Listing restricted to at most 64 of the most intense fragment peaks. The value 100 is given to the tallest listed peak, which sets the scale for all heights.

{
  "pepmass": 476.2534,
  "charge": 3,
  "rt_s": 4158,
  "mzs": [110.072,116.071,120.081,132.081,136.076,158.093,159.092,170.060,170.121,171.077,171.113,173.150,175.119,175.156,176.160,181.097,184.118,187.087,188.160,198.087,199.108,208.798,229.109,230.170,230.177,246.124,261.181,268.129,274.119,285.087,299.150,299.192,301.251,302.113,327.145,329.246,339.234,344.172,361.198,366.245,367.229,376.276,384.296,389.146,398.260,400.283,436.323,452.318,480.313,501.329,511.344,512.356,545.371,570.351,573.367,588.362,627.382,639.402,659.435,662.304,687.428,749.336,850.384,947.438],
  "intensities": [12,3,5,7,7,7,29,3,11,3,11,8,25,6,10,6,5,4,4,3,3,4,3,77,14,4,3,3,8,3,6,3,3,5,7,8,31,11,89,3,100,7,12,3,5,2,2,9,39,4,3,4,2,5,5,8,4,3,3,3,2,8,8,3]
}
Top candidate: [TMT6plex]-HLPTSWDWR, probability 99%
Mods: a TMT 6/10/11-plex tag on the N-terminus
Molecular formula: C64[13C]4H96N17[15N]O16
Matched intensity: 71%
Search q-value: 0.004
Source protein: Dipeptidyl peptidase 1 (CTSC, P53634)
Location: 230-238
Species: Homo sapiens
Precursor neutral mass: 1425.738 Da
Cleavage: one end was not made by the enzyme
Order not fixed by the main ion series: W6-D7
Peak identities:
367.229,b1
361.198,y2
230.170,whole tag
480.313,b2
339.234,a1
159.092,imm W
175.119,y1
110.072,imm H
344.172,y2-NH3
171.113,internal PT-CO
452.318,a2
850.384,y6
274.119,internal SW
749.336,y5
158.093,y1-NH3
181.097,internal PT-H2O
302.113,internal WD
184.118,b1²⁺
246.124,internal SW-CO
389.146,internal SWD
947.438,y7
199.108,internal PT
662.304,y4

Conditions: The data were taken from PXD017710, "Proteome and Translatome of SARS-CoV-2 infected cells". Species sampled: Homo sapiens. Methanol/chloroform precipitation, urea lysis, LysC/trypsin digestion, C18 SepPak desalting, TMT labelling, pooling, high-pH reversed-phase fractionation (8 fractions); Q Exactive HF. Sample conditions: run type: fraction series; material: cells; fraction: 7. Protease for the digest: trypsin. Peptides were fragmented with HCD and the spectra were recorded on Q Exactive HF.